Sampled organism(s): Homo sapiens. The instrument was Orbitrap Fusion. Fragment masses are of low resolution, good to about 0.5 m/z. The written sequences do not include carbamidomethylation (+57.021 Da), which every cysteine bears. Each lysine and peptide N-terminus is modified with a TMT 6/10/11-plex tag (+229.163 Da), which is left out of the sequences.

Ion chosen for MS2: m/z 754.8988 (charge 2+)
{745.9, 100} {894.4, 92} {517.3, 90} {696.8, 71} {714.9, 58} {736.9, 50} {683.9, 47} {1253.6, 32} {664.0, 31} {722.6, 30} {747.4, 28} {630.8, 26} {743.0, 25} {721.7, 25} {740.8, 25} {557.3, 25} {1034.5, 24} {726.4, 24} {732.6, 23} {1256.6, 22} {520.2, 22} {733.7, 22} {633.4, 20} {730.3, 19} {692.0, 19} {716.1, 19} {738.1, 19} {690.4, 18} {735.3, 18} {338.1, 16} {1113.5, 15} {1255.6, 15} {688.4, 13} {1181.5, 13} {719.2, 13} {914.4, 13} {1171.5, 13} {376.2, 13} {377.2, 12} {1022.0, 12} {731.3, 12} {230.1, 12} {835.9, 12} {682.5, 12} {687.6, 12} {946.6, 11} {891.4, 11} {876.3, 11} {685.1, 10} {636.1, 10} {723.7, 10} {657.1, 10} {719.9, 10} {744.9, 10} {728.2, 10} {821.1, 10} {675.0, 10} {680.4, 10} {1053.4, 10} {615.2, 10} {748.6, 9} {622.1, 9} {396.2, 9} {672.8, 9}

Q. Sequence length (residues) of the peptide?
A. A total of 10 residues.

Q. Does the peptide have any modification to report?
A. Yes, the peptide is modified: phosphorylation on T3.

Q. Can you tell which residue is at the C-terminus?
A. Lysine (K).

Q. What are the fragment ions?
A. 745.9 (p-H2O++); 894.4 (y_7); 517.3 (b_3-H3PO4); 747.4 (y_6); 1034.5 (y_9-H3PO4); 520.2 (y_3); 633.4 (y_4); 690.4 (y_5); 376.2 (y_1); 891.4 (b_7-H3PO4); 876.3 (b_6); 615.2 (b_3)

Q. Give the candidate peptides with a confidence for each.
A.
1) FGT(ph)FGGLGSK (0.99)

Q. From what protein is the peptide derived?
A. Neuroblast differentiation-associated protein AHNAK (AHNAK, Q09666), residues 5822 to 5831.

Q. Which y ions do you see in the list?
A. y1, y3, y4, y5, y6 and y7.

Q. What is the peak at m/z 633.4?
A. The identity of the m/z 633.4 peak is y_4: the last 4 residues (LGSK), charge 1+.